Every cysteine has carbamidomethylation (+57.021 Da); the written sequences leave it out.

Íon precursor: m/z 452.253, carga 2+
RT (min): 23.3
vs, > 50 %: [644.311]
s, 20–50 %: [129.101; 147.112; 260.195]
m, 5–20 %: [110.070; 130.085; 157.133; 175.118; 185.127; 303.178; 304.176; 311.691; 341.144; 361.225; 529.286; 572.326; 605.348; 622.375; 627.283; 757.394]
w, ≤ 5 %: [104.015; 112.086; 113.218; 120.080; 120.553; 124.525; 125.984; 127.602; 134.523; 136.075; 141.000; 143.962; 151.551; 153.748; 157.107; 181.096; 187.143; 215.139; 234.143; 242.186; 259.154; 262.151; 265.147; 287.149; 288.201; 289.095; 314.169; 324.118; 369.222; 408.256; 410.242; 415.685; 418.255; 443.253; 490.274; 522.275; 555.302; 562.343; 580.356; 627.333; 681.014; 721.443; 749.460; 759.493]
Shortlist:
1. RFPQDLK (0.90)
Mods: none
Chemical formula: C41H66N12O11
Theoretical neutral mass: 902.4974 Da
Share of listed intensity explained: 58%
Cleavages seen: 4 of 6
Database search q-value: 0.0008
Neutral mass: 902.491 Da
Fragment annotation: 147.112 is y1; 260.195 is y2; 304.176 is b2; 529.286 is b4; 265.147 is b4^2; 644.311 is b5; 757.394 is b6; 129.101 is y1-H2O; 130.085 is y1-NH3; 242.186 is y2-H2O; 287.149 is b2-NH3; 627.283 is b5-NH3; 443.253 is p-H2O^2; 341.144 is internal PQD; 112.086 is R-NH3 immonium; 120.080 is F immonium

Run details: Origin (species): Flavobacterium johnsoniae UW101. The sample: strain: UW101; material: soluble fraction; extract: SDS-PAGE gel bands, trypsin digest. Cleaved with trypsin. For these measurements the instrument was Orbitrap Fusion Lumos.